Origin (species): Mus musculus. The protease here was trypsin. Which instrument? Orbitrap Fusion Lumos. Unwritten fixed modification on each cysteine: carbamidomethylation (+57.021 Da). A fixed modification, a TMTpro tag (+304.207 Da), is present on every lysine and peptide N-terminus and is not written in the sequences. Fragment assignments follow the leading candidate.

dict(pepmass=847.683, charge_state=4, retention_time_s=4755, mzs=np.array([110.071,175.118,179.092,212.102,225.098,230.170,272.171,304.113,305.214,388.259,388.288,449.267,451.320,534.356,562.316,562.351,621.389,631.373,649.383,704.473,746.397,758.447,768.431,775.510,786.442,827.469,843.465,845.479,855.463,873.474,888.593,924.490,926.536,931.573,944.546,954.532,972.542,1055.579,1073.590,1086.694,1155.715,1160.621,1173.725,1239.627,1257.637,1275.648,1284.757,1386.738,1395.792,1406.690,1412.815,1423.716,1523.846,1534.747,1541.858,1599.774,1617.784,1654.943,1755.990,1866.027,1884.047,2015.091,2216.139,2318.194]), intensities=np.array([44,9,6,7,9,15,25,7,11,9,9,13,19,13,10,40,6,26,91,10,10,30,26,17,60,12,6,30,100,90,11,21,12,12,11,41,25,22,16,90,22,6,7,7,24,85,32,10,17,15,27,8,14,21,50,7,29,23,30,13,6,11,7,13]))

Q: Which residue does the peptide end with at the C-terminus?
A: Arginine (R)

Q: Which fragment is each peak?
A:
  175.118 y1 +R
  272.171 y2 +P
  704.473 y3 +K
  775.510 y4 +A
  388.259 y4++
  888.593 y5 +L
  1086.694 y7 +PT
  449.267 b2 +SG
  562.351 b3 +I
  649.383 b4 +S
  786.442 b5 +H
  873.474 b6 +S
  972.542 b7 +V
  1073.590 b8 +T
  1160.621 b9 +S
  1275.648 b10 +D
  1406.690 b11 +M
  1534.747 b12 +Q
  1155.715 y8-H3PO4
  1284.757 y9-H3PO4
  1412.815 y10-H3PO4
  1541.858 y11-H3PO4
  1654.943 y12-H3PO4
  1755.990 y13-H3PO4
  1884.047 y14-H3PO4
  2015.091 y15-H3PO4
  2318.194 y18-H3PO4
  631.373 b4-H2O
  768.431 b5-H2O
  855.463 b6-H2O
  954.532 b7-H2O
  1055.579 b8-H2O
  1257.637 b10-H2O
  1617.784 b13-H2O
  534.356 a3
  621.389 a4
  758.447 a5
  845.479 a6
  944.546 a7
  225.098 int(SH)
  304.113 int(TSD)
  110.071 imm(H)
  305.214 cleaved tag

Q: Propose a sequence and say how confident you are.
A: SGISHSVTSDMQTIEQES[+79.9663]PTLAKPR, probability 99%

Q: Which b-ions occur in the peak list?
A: b2, b3, b4, b5, b6, b7, b8, b9, b10, b11 and b12.

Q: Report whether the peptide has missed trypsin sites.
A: No site was missed.

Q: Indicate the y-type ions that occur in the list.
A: y1, y2, y3, y4, y5 and y7.

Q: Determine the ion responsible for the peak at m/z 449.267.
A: Peak m/z 449.267 -> b2: the first 2 residues (SG), charge 1+.